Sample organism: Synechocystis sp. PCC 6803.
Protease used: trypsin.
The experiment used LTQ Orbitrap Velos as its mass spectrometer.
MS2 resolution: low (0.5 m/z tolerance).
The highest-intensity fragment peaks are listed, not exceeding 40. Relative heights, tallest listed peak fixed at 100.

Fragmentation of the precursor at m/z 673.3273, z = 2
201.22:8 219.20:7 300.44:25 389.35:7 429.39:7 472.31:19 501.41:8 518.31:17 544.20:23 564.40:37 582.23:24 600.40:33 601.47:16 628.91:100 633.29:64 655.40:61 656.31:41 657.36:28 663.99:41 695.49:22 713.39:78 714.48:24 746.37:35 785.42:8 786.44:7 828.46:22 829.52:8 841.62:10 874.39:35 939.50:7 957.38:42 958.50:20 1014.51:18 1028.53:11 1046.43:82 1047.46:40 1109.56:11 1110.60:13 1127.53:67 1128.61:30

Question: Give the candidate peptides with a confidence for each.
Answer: SIVGDGALDEGLEA
Probability correct: 0.99

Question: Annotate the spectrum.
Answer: [(201.22, "b(2)"), (219.20, "y(2)"), (389.35, "y(4)"), (472.31, "b(5)"), (501.41, "a(6)"), (518.31, "y(5)"), (582.23, "b(7)-H2O"), (600.40, "b(7)"), (601.47, "b(7) 13C"), (633.29, "y(6)"), (663.99, "precursor-H2O++"), (695.49, "b(8)-H2O"), (713.39, "b(8)"), (714.48, "b(8) 13C"), (746.37, "y(7)"), (828.46, "b(9)"), (829.52, "b(9) 13C"), (874.39, "y(9)"), (939.50, "b(10)-H2O"), (957.38, "b(10)"), (958.50, "b(10) 13C"), (1014.51, "b(11)"), (1028.53, "y(11)-H2O"), (1046.43, "y(11)"), (1047.46, "y(11) 13C"), (1109.56, "b(12)-H2O"), (1127.53, "b(12)"), (1128.61, "b(12) 13C")]

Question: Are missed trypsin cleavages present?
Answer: Missed sites: 0.

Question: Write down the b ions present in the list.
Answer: b2, b5, b7, b8, b9, b10, b11 and b12.

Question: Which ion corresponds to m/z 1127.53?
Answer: m/z 1127.53, ion b(12), the first 12 residues (SIVGDGALDEGL), charge 1+.

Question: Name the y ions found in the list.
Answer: y2, y4, y5, y6, y7, y9 and y11.